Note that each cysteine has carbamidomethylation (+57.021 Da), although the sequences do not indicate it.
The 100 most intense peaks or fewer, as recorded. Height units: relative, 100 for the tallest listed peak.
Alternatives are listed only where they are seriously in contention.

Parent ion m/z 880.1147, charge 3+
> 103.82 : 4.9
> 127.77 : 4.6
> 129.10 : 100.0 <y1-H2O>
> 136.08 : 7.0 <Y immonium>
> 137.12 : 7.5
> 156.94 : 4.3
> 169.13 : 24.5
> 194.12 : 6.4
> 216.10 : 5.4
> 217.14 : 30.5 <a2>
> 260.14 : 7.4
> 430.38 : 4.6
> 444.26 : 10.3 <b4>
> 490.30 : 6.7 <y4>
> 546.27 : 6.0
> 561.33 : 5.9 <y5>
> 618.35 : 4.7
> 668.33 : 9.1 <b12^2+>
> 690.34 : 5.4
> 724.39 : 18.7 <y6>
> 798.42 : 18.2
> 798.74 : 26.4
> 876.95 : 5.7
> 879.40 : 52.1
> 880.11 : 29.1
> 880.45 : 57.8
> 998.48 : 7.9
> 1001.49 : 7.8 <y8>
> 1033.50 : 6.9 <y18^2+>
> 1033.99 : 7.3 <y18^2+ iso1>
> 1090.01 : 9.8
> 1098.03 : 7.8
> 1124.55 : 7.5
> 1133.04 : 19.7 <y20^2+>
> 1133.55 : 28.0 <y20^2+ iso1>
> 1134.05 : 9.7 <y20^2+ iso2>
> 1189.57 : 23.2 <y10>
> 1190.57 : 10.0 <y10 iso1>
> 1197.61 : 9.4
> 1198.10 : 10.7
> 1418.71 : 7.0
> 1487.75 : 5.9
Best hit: IMKAQAYQTGKDISTNYYASQKK picked at isotope +1
Estimated probability: 90%
Mods: none | Monoisotopic mass: 2636.3268 Da | Source protein: Endoplasmin (HSP90B1, P14625) | Organism: Homo sapiens | Measured neutral mass: 2637.322 Da (M+1 peak)

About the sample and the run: The sample was taken from Homo sapiens. Sample details: material: cell lysate; method: SILAC, Q Exactive; silac pair: MCF-10A vs MCF-7. The proteins had been digested by trypsin. Method used for fragmentation: HCD.